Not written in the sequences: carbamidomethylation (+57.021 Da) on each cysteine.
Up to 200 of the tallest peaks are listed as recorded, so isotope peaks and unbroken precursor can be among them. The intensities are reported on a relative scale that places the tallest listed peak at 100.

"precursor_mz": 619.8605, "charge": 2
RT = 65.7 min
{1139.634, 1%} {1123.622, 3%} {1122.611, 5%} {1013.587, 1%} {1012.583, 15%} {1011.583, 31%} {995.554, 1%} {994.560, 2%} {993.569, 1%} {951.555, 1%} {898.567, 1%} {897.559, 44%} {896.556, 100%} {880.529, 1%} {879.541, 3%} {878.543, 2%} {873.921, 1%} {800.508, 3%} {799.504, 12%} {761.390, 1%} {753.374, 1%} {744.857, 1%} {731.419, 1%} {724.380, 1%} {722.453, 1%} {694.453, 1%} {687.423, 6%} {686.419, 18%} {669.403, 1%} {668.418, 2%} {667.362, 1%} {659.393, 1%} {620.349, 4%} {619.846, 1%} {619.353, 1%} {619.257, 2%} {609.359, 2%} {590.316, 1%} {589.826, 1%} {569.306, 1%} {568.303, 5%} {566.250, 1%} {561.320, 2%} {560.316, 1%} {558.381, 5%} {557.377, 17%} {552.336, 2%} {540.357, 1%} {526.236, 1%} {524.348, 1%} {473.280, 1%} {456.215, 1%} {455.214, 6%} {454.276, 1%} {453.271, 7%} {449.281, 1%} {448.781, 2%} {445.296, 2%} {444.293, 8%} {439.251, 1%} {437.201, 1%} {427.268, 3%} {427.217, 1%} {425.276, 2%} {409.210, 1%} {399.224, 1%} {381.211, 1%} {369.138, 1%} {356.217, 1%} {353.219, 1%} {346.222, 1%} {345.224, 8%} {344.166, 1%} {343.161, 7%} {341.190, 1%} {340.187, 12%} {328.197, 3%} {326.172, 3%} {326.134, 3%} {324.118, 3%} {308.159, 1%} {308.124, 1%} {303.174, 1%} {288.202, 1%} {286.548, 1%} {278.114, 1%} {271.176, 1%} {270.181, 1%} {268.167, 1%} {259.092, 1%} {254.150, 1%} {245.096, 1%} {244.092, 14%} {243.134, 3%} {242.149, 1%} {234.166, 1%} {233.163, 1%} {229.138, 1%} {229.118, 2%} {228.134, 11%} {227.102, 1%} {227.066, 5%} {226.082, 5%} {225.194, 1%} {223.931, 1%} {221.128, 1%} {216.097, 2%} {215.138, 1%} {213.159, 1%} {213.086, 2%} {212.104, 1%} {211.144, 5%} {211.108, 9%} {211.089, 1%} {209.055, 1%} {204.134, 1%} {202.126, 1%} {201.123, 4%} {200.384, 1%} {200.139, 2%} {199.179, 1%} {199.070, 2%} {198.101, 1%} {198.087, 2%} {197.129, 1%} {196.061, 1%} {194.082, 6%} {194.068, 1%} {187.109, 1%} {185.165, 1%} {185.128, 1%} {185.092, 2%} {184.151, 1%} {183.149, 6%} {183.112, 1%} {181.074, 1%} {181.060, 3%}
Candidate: VQDPLEIVGLR
Estimated probability: 99%
Mods: none
Calculated mass: 1237.7030 Da
Precursor mass error: +2.8 ppm
Matched intensity: 81%
Backbone bonds with an ion: 9 of 10
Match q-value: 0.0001
Order not fixed by the main ion series: L10-R11
Peak identities:
288.202  y2+
345.224  y3+
444.293  y4+
557.377  y5+
686.419  y6+
799.504  y7+
896.556  y8+
448.781  y8++
1011.583  y9+
1139.634  y10+
228.134  b2+
343.161  b3+
271.176  y2-NH3+
328.197  y3-NH3+
427.268  y4-NH3+
878.543  y8-H2O+
993.569  y9-H2O+
994.560  y9-NH3+
1122.611  y10-NH3+
561.320  y10-H2O++
211.108  b2-NH3+
326.134  b3-NH3+
200.139  a2+
183.149  int(PL-CO)
185.092  int(DP-CO)
185.165  int(IV-CO)
211.144  int(PL)
213.086  int(DP)
213.159  int(IV)
215.138  int(LE-CO)
216.097  int(QD-CO)
243.134  int(LE)
244.092  int(QD)
270.181  int(IVG)
326.172  int(DPL)
340.187  int(PLE)
356.217  int(LEI)
399.224  int(EIVG)
453.271  int(PLEI)
455.214  int(DPLE)
552.336  int(PLEIV)
609.359  int(PLEIVG)
184.151  int(PL-CO) M+1
229.138  b2+ M+1
245.096  int(QD) M+1
341.190  int(PLE) M+1
344.166  b3+ M+1
445.296  y4+ M+1
449.281  y8++ M+1
454.276  int(PLEI) M+1
456.215  int(DPLE) M+1
558.381  y5+ M+1
687.423  y6+ M+1
800.508  y7+ M+1
897.559  y8+ M+1
898.567  y8+ M+2
995.554  y9-NH3+ M+1
1012.583  y9+ M+1
1013.587  y9+ M+2
1123.622  y10-NH3+ M+1

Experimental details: Digestion of the proteins employed trypsin. Instrument used: Q Exactive. Fragmentation used: HCD.